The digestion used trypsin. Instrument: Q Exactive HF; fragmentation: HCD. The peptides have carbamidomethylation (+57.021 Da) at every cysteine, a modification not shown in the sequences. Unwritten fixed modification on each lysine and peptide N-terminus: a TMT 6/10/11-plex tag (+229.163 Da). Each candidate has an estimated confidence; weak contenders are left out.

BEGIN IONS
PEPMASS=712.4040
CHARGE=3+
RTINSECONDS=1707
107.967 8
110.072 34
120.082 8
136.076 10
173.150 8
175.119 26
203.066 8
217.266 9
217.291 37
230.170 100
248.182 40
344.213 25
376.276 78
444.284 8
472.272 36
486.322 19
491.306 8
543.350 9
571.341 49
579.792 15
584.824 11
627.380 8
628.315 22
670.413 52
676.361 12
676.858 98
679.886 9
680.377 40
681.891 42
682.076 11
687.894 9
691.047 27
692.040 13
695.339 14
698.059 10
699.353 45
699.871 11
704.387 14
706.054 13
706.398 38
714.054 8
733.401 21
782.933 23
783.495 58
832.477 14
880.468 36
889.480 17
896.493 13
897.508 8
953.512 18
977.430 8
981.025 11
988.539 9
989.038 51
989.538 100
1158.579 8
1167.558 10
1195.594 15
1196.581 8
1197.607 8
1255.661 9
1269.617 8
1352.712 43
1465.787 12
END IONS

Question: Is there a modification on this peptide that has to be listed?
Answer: No reportable modification.

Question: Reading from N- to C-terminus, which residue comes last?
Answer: Lysine, K.

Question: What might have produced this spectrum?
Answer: {"NQVVIPSCCKDK": 0.99}

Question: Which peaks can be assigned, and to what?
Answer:
whole tag: 230.170
b1: 344.213
y1: 376.276
a2: 444.284
b2: 472.272
y2: 491.306
a3: 543.350
b3: 571.341
y5^2+: 584.824
b4: 670.413
y7^2+: 676.858
prec-H2O^3+: 706.398
y8^2+: 733.401
y9^2+: 782.933
b5: 783.495
y10^2+: 832.477
b11^2+: 880.468
y11^2+: 896.493
y6: 1255.661
b9-H2O: 1269.617
y7: 1352.712
y8: 1465.787

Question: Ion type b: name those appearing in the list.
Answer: b1, b2, b3, b4, b5 and b11.

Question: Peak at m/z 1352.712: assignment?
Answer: Ion: y7. m/z: 1352.712. Corresponds to the last 7 residues (PSCCKDK), charge 1+.

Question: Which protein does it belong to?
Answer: Nondiscriminating glutamyl-tRNA synthetase EARS2, mitochondrial (Ears2, M0RAI4), residues 887 to 898; number of other genes with the same peptide: 1.